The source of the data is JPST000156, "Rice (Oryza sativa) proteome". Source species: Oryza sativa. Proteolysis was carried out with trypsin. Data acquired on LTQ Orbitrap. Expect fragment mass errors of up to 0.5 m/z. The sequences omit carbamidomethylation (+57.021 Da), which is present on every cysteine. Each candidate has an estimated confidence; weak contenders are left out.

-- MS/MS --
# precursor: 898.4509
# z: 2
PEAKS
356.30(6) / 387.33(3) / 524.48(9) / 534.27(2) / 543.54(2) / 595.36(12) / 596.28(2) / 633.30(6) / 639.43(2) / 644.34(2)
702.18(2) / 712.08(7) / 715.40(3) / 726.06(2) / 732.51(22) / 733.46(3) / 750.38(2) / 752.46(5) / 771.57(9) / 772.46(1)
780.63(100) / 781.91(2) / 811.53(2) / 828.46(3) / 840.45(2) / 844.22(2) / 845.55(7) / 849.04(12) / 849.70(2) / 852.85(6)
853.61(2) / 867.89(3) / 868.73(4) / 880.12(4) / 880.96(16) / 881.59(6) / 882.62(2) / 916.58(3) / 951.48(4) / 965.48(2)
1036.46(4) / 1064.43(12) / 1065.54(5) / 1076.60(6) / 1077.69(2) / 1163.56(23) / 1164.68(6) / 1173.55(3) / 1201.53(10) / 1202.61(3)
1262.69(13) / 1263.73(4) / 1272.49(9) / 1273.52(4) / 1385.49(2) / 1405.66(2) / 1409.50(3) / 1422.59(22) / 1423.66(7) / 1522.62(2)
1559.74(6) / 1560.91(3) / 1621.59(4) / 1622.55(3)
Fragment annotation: 387.33 -> y3 +IVR | 524.48 -> y4 +H | 595.36 -> y5 +A | 732.51 -> y6 +H | 845.55 -> y7 +I | 916.58 -> y8 +A | 1076.60 -> y9 +C | 1163.56 -> y10 +S | 1262.69 -> y11 +V | 1422.59 -> y12 +C | 712.08 -> y12 2+ | 1559.74 -> y13 +H | 780.63 -> y13 2+ | 849.04 -> y14 2+ +H | 534.27 -> b4 | 633.30 -> b5 +V | 951.48 -> b8 +SCA | 1064.43 -> b9 +I | 1201.53 -> b10 +H | 1272.49 -> b11 +A | 1409.50 -> b12 +H | 1522.62 -> b13 +I | 715.40 -> y6-NH3 | 828.46 -> y7-NH3 | 1405.66 -> y12-NH3 | 771.57 -> y13-H2O 2+ | 356.30 -> b3-H2O | 702.18 -> b6-H2O | 1036.46 -> a9 | 1173.55 -> a10 | 596.28 -> y5 isotope | 733.46 -> y6 isotope | 1065.54 -> b9 isotope | 1077.69 -> y9 isotope | 1164.68 -> y10 isotope | 1202.61 -> b10 isotope | 1263.73 -> y11 isotope | 1273.52 -> b11 isotope | 1423.66 -> y12 isotope | 1560.91 -> y13 isotope
Proposed peptide: VHHCVSCAIHAHIVR - 99%
Formula: C76H122N28O19S2
Monoisotopic mass: 1794.8882 Da
Precursor error: -0.6 ppm
Intensity explained: 82%
Bond coverage: 13 of 14
Measured neutral mass: 1794.887 Da
Order not fixed by the main ion series: V14-R15